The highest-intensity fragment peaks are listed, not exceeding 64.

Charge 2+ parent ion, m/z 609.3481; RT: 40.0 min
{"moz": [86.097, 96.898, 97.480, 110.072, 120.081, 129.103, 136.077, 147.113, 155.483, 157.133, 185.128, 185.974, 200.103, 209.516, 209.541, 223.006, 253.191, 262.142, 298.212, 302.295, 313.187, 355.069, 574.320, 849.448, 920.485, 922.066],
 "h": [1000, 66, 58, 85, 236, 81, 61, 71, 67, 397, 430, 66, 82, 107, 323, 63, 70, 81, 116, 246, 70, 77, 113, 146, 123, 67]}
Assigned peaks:
* 147.113 = y1 +K
* 262.142 = y2 +D
* 574.320 = y6
* 849.448 = y9 +GFA
* 920.485 = y10 +A
* 185.128 = b2 +AL
* 298.212 = b3 +L
* 129.103 = y1-H2O
* 157.133 = a2
* 200.103 = int(AGA)
* 313.187 = int(GAAL)
* 86.097 = imm(L/I)
* 120.081 = imm(F)
Top candidate: ALLAGFAGAALDK
Chance of being right: 99%
Modifications: none
Explained intensity: 68%
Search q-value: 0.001
Observed mass: 1216.682 Da

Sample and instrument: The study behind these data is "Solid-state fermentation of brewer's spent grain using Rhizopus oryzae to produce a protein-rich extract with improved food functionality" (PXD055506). Species in the dataset: Hordeum vulgare and Rhizopus arrhizus. Proteins extracted in iST PreOmics Lyse buffer with focused ultrasonication, digested with the iST PreOmics kit; LC-MS/MS on a Q Exactive HF. Sample details: treatment: solid-state fermentation with Rhizopus oryzae; material: brewer's spent grain. The peptides result from digestion with trypsin. The spectra come from Q Exactive HF, and fragmentation was by HCD.